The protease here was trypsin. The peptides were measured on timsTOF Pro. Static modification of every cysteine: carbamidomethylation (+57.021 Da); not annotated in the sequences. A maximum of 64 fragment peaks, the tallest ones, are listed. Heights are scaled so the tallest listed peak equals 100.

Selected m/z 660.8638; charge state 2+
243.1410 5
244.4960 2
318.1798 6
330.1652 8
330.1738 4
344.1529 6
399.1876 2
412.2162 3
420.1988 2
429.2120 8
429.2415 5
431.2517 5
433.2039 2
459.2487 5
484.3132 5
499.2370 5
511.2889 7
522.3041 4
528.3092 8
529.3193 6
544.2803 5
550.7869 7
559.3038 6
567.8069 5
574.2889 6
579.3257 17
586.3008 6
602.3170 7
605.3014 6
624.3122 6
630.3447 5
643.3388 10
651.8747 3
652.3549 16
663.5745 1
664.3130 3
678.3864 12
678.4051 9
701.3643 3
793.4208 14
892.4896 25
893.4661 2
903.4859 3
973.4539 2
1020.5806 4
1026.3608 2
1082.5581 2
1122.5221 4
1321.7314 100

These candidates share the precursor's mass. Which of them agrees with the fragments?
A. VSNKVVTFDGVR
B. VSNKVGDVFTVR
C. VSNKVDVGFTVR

C, namely VSNKVDVGFTVR.

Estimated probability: 0.99
Fragment assignments: 522.3041 y4+, 579.3257 y5+, 678.3864 y6+, 793.4208 y7+, 892.4896 y8+, 1020.5806 y9+, 567.8069 y10++, 429.2415 b4+, 528.3092 b5+, 643.3388 b6+, 559.3038 y10-NH3++, 602.3170 y11-H2O++, 412.2162 b4-NH3+, 511.2889 b5-NH3+, 651.8747 precursor-H2O++, 652.3549 precursor-NH3++, 330.1738 int. SNK